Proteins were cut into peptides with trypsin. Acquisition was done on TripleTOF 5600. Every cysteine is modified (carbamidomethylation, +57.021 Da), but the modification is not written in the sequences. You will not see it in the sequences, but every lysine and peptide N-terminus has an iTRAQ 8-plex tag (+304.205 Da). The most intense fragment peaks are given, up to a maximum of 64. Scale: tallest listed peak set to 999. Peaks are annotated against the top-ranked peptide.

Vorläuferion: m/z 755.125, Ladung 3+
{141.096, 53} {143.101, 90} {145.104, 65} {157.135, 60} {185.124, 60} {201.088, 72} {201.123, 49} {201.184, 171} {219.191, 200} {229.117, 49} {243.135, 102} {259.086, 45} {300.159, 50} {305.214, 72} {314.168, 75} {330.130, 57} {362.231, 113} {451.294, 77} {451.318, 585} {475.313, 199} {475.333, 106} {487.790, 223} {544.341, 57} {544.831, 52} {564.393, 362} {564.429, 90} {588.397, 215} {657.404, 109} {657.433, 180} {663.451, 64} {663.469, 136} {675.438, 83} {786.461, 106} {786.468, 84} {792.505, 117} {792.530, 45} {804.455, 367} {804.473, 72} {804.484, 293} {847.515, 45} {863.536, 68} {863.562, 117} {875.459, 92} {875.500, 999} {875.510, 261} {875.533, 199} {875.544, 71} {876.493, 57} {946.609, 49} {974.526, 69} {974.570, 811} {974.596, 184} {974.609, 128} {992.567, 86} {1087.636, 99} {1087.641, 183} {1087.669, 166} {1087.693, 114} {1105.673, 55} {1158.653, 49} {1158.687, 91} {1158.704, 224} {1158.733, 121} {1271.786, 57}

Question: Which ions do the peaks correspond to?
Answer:
mz,ion
974.57,b7
451.32,y1
564.39,y2
875.51,b6
1158.70,b9
487.79,y6-18^2
588.40,b3
475.31,b2
657.43,b4-18
1087.67,b8
663.47,y3
792.51,y4
863.56,y5
362.23,b1
786.46,y12-17^2
243.14,internal LE
786.47,b5-18
675.44,b4
314.17,internal ALE
804.47,b5
201.09,internal EA
305.21,cleaved tag
1271.79,b10
544.34,y7-18^2
330.13,internal EAE
1105.67,y7
544.83,y7-17^2
201.12,internal LS
229.12,internal EV
847.52,a6

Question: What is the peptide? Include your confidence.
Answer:
- GLLSEAVLALEAEVLK: near certain, 99%

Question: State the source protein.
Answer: Uncharacterized protein (Ahy_B09g094523, A0A444XBF3), residues 489 to 504; the same sequence is also encoded elsewhere (other genes: 1).

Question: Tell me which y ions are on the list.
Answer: y1, y2, y3, y4, y5 and y7.